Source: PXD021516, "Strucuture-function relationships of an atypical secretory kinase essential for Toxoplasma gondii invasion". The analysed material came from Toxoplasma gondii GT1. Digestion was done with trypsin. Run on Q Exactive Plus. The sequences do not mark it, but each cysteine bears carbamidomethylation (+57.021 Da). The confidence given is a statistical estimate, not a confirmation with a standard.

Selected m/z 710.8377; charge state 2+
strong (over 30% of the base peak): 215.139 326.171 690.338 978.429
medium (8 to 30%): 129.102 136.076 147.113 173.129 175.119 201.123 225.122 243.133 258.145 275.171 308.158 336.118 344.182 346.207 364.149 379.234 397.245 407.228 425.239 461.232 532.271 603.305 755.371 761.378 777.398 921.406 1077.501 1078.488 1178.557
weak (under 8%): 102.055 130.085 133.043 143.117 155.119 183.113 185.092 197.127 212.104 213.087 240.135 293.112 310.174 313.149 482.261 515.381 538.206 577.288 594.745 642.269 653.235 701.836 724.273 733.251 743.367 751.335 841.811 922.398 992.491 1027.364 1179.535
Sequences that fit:
1) ELTVGCASAADAQK - 99%
Molecular formula: C57H97N17O23S
Monoisotopic mass: 1419.6664 Da
Matched intensity: 71%
Backbone bonds with an ion: 12 of 13
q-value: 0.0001
From protein: Hook C-terminal domain-containing protein (TGGT1_289100, S7UPM2)
Position in protein: 511-524
Species: Toxoplasma gondii
Observed mass: 1419.661 Da
Annotation: 147.113 [y1 +K], 275.171 [y2 +Q], 346.207 [y3 +A], 461.232 [y4 +D], 532.271 [y5 +A], 603.305 [y6 +A], 690.338 [y7 +S], 761.378 [y8 +A], 921.406 [y9 +C], 978.429 [y10 +G], 1077.501 [y11 +V], 1178.557 [y12 +T], 243.133 [b2 +EL], 344.182 [b3 +T], 129.102 [y1-H2O], 130.085 [y1-NH3], 258.145 [y2-NH3], 743.367 [y8-H2O], 225.122 [b2-H2O], 326.171 [b3-H2O], 425.239 [b4-H2O], 482.261 [b5-H2O], 102.055 [a1], 215.139 [a2], 701.836 [prec-H2O 2+], 173.129 [internal-TV-CO], 183.113 [internal-TV-H2O], 201.123 [internal-TV], 133.043 [immonium C(cam)]